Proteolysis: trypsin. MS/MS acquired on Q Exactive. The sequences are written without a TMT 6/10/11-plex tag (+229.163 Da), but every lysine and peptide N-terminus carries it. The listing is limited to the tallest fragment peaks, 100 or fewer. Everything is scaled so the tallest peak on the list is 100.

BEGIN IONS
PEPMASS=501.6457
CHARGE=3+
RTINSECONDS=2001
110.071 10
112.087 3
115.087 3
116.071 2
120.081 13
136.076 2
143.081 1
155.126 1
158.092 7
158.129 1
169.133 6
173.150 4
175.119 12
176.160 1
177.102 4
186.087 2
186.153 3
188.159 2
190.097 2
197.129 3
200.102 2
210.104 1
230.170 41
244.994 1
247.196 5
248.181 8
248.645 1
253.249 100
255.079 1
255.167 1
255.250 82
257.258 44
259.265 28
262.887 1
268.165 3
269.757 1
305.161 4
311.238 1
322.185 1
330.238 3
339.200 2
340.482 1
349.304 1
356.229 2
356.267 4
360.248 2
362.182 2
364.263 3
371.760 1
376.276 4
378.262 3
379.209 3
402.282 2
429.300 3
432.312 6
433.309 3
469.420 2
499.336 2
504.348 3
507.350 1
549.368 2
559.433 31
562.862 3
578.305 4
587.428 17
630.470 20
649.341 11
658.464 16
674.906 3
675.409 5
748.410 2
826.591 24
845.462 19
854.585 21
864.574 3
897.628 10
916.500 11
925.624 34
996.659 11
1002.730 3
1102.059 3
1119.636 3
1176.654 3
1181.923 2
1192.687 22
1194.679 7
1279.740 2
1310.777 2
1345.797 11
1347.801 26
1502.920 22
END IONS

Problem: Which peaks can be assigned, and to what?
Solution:
175.119 → y(1) +R
322.185 → y(2) +F
379.209 → y(3) +G
578.305 → y(5) +AQ
649.341 → y(6) +A
748.410 → y(7) +V
845.462 → y(8) +P
916.500 → y(9) +A
587.428 → b(1) +K
658.464 → b(2) +A
378.262 → b(3)(2+) +P
854.585 → b(4) +V
925.624 → b(5) +A
996.659 → b(6) +A
562.862 → b(7)(2+) +Q
158.092 → y(1)-17
305.161 → y(2)-17
362.182 → y(3)-17
559.433 → a(1)
630.470 → a(2)
826.591 → a(4)
897.628 → a(5)
1502.920 → parent
268.165 → internal-APV
339.200 → internal-APVA
112.087 → Imm-R-17
120.081 → Imm-F
230.170 → tag ion

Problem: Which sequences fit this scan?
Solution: KAPVAAQGFR
Assignment confidence: very strong
Other possibilities: none in contention